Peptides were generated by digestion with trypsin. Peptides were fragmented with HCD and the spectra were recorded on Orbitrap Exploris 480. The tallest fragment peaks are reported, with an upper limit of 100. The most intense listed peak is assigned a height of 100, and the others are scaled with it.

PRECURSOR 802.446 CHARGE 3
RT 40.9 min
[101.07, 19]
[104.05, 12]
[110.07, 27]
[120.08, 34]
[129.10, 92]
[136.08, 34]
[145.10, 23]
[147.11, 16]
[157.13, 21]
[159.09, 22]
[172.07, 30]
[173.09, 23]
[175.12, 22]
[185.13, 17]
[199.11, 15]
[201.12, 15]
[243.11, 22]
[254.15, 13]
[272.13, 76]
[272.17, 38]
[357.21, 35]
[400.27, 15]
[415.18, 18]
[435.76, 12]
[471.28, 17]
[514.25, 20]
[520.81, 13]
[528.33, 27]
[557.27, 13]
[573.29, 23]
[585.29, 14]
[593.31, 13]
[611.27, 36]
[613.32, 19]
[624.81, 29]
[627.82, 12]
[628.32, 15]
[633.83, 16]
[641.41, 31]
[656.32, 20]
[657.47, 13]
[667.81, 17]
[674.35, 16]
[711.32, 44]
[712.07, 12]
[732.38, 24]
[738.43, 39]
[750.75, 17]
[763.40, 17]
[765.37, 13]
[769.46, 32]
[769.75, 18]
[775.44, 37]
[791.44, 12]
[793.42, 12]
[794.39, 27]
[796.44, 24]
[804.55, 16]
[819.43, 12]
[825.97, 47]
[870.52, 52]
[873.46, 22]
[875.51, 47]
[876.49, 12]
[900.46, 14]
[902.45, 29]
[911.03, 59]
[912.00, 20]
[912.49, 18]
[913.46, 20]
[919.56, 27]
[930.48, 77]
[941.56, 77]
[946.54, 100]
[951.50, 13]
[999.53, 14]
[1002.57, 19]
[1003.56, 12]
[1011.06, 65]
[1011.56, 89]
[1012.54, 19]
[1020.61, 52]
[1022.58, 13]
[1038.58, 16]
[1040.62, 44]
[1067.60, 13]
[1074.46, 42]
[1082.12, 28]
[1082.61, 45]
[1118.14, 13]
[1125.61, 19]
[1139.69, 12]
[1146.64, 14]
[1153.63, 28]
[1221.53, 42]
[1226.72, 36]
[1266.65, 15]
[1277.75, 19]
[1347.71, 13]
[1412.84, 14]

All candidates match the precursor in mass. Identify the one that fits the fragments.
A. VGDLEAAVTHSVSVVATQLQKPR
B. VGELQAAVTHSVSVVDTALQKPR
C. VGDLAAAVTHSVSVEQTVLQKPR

Answer: A

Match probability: 99%
Ion assignments: 175.12 [y1] | 272.17 [y2] | 400.27 [y3] | 528.33 [y4] | 641.41 [y5] | 870.52 [y7] | 435.76 [y7++] | 941.56 [y8] | 471.28 [y8++] | 1040.62 [y9] | 520.81 [y9++] | 1139.69 [y10] | 1226.72 [y11] | 1412.84 [y13] | 775.44 [y14++] | 825.97 [y15++] | 875.51 [y16++] | 911.03 [y17++] | 946.54 [y18++] | 1011.06 [y19++] | 1067.60 [y20++] | 712.07 [y20+++] | 1153.63 [y22++] | 272.13 [b3] | 514.25 [b5] | 585.29 [b6] | 656.32 [b7] | 1266.65 [b13] | 633.83 [b13++] | 624.81 [b13-H2O++] | 1347.71 [b14-H2O] | 674.35 [b14-H2O++] | 930.48 [b19-H2O++] | 129.10 [a2] | 796.44 [precursor-H2O+++] | 145.10 [int AT-CO] | 173.09 [int AT] | 201.12 [int VT] | 357.21 [int SVVA] | 415.18 [int GDLE] | 101.07 [imm Q] | 110.07 [imm H] | 1011.56 [y19++ 13C]